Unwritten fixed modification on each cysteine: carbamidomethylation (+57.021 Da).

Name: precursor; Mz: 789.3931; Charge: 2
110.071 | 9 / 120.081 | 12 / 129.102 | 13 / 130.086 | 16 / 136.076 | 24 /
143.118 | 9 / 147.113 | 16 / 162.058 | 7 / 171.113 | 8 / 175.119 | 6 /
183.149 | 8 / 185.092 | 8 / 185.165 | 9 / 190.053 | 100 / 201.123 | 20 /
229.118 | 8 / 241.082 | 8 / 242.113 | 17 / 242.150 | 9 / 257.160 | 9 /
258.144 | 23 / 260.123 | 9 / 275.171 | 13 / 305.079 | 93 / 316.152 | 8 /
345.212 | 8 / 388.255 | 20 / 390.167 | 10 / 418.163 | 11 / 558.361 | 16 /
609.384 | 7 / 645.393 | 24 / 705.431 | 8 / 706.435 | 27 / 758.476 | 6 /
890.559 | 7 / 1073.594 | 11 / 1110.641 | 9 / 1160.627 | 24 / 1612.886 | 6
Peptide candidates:
1) [Acetyl]-M[Oxidation]DLSSNNLSGLLQK 0.99
Calculated mass: 1576.7767 Da | Cleavages seen: 10 of 13 | Residues the ladder does not order: S5-N7, G10-L11
Peaks accounted for:
110.071 | 9 (?) / 120.081 | 12 (?) / 129.102 | 13 (y1-H2O) / 130.086 | 16 (y1-NH3) / 136.076 | 24 (?) /
143.118 | 9 (int. GL-CO) / 147.113 | 16 (y1) / 162.058 | 7 (a1) / 171.113 | 8 (int. GL) / 175.119 | 6 (?) /
183.149 | 8 (?) / 185.092 | 8 (?) / 185.165 | 9 (?) / 190.053 | 100 (b1) / 201.123 | 20 (int. LS) /
229.118 | 8 (int. DL) / 241.082 | 8 (b2-CH4SO) / 242.113 | 17 (?) / 242.150 | 9 (int. LQ) / 257.160 | 9 (y2-H2O) /
258.144 | 23 (y2-NH3) / 260.123 | 9 (?) / 275.171 | 13 (y2) / 305.079 | 93 (b2) / 316.152 | 8 (int. DLS) /
345.212 | 8 (?) / 388.255 | 20 (y3) / 390.167 | 10 (a3) / 418.163 | 11 (b3) / 558.361 | 16 (y5) /
609.384 | 7 (?) / 645.393 | 24 (y6) / 705.431 | 8 (?) / 706.435 | 27 (?) / 758.476 | 6 (y7) /
890.559 | 7 (?) / 1073.594 | 11 (y10) / 1110.641 | 9 (?) / 1160.627 | 24 (y11) / 1612.886 | 6 (?)

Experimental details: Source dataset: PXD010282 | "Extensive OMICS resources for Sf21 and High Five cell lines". Species in the dataset: Spodoptera frugiperda and Trichoplusia ni. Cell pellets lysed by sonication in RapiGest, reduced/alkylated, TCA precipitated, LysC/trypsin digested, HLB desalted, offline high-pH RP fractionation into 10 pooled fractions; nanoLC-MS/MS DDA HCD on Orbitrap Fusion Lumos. Conditions of this sample: strain: Sf21; material: cells; extract: tryptic peptides, high pH reversed-phase prefractionated; method: MaxQuant Andromeda peak list, HCD FTMS. Digestion enzyme: trypsin. Note that fragments of known charge are reported as if singly charged.